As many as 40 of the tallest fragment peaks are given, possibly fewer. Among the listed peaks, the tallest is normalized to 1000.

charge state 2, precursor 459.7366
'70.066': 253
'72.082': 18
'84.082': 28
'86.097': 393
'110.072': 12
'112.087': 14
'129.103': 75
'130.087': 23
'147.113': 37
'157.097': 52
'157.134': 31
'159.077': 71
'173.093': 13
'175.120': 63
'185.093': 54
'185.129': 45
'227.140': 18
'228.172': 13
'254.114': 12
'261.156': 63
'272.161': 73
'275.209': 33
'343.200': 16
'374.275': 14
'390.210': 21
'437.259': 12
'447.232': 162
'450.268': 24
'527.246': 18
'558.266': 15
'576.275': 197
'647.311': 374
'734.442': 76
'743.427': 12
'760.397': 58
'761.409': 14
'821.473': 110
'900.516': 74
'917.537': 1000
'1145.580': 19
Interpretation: SAIAEGGASR
P(correct): 99%
Mods: none; Chemical formula: C36H63N13O15; Intensity explained: 40%; Bond coverage: 6 of 9; Protein match: Eukaryotic translation initiation factor 4 gamma 2 (EIF4G2, P78344); Location: 3-12
Ion assignments:
m/z 86.097: imm. L/I
m/z 647.311: y7
m/z 576.275: y6
m/z 447.232: y5
m/z 272.161: b3
m/z 159.077: b2
m/z 175.120: y1
m/z 760.397: y8
m/z 390.210: y4
m/z 343.200: b4
m/z 558.266: y6-H2O
m/z 112.087: imm. R-NH3

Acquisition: Origin (species): Homo sapiens. The sample: extract: MHC class I immunoprecipitated peptides. Protease digestion: not performed. Which instrument? orbitrap.